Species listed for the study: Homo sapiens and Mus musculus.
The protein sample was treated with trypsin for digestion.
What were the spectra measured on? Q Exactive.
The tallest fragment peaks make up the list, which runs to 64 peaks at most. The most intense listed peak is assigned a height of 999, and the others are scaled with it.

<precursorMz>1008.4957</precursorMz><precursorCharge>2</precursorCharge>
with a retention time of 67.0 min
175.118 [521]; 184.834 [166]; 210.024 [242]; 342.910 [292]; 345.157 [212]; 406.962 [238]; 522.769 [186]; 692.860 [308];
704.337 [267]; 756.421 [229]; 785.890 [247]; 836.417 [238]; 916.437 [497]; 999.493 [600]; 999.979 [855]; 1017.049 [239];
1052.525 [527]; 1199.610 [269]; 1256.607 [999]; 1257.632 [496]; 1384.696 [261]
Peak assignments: y11 (1256.61) | p-NH3^2 (999.98) | p-H2O^2 (999.49) | y9 (1052.53) | y1 (175.12) | y16^2 (916.44) | y12^2 (692.86) | y10 (1199.61) | y6 (704.34) | y12 (1384.70) | y14^2 (785.89) | y15^2 (836.42) | b3 (345.16)
ID: ALC(cam)TGEKGFGYKGSTFHR
Conf.: very strong
Calculated mass: 2014.9683 Da | Intensity explained: 74% | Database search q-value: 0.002 | Neutral mass: 2014.977 Da | Order not fixed by the main ion series: A1-L2, G5-E6, G10-K12, G13-H17